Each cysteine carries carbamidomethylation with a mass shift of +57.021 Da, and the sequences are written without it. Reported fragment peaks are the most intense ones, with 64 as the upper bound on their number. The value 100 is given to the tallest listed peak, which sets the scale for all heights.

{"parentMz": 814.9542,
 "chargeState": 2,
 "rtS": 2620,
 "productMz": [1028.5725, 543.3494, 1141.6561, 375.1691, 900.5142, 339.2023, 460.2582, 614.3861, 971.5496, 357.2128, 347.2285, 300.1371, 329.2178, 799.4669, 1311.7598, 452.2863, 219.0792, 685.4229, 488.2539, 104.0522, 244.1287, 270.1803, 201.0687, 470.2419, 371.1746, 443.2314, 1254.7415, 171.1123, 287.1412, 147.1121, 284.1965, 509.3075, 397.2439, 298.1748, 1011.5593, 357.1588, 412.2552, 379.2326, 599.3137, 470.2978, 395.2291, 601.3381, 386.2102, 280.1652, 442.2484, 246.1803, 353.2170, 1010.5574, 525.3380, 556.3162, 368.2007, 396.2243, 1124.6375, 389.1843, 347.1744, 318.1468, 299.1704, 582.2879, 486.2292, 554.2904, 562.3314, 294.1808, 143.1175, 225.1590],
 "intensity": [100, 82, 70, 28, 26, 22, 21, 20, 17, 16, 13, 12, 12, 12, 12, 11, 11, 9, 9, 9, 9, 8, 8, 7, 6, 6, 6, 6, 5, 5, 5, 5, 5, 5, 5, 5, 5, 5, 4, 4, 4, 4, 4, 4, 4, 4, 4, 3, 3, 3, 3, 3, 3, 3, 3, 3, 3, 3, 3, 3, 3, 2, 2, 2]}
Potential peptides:
- MSVGILGATNAAPVTVK (prob. 99%)
Molecular formula: C71H125N19O22S
Monoisotopic mass: 1627.8967 Da
Mass error: -1.8 ppm
Backbone bonds with an ion: 14 of 16
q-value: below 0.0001
Observed mass: 1627.894 Da
Residues whose order the peaks leave open: M1-S2, P13-V14
Assigned peaks: {"1028.5725": "y11", "543.3494": "y5", "1141.6561": "y12", "375.1691": "b4", "900.5142": "y9", "339.2023": "internal AAPV", "460.2582": "a5", "614.3861": "y6", "971.5496": "y10", "357.2128": "internal SVGI", "347.2285": "y3", "300.1371": "b3-H2O", "329.2178": "y3-H2O", "799.4669": "y8", "1311.7598": "y14", "219.0792": "b2", "685.4229": "y7", "488.2539": "b5", "104.0522": "Imm-M", "244.1287": "internal SVG", "270.1803": "internal VGI", "201.0687": "b2-H2O", "470.2419": "b5-H2O", "1254.7415": "y13", "171.1123": "internal GI", "147.1121": "y1", "284.1965": "internal GIL", "397.2439": "internal PVTV", "298.1748": "internal PVT", "357.1588": "b4-H2O", "601.3381": "b6", "280.1652": "internal PVT-H2O", "442.2484": "y9-NH3++", "246.1803": "y2", "1010.5574": "y11-H2O", "525.3380": "y5-H2O", "1124.6375": "y12-NH3", "347.1744": "a4", "318.1468": "b3", "562.3314": "y12-H2O++", "143.1175": "internal GI-CO"}

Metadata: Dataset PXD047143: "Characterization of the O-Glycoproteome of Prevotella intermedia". Sample origin: Prevotella intermedia ATCC 25611 = DSM 20706. The sample: strain: ATCC 25611. For digestion, trypsin was used. Instrument for these spectra: Orbitrap Fusion Lumos.